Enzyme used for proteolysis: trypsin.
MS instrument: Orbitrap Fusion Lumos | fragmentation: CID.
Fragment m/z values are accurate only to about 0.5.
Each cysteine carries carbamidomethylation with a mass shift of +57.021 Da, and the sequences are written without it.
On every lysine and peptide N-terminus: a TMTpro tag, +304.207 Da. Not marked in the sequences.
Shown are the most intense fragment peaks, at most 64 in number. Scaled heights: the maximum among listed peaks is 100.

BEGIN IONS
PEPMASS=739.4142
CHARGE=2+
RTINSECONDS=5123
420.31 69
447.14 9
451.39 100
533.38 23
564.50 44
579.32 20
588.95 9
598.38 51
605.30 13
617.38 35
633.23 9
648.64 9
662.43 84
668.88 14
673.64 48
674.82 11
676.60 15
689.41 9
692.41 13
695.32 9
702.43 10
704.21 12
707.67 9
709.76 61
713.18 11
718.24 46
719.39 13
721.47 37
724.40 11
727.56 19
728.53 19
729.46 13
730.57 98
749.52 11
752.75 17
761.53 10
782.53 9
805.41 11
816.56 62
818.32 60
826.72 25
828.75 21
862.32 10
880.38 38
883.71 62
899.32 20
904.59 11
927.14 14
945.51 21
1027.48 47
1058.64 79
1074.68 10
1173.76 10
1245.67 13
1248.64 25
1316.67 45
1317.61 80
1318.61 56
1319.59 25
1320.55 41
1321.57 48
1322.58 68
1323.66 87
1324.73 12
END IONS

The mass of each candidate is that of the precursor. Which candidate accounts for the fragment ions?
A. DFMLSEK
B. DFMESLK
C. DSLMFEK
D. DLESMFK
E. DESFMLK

Option D: DLESMFK.

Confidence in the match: confident
What each peak is: 420.31 b(1) | 451.39 y(1) | 533.38 b(2) | 598.38 y(2) | 662.43 b(3) | 729.46 y(3) | 730.57 parent-H2O++ | 749.52 b(4) | 816.56 y(4) | 880.38 b(5) | 945.51 y(5) | 1027.48 b(6) | 1058.64 y(6)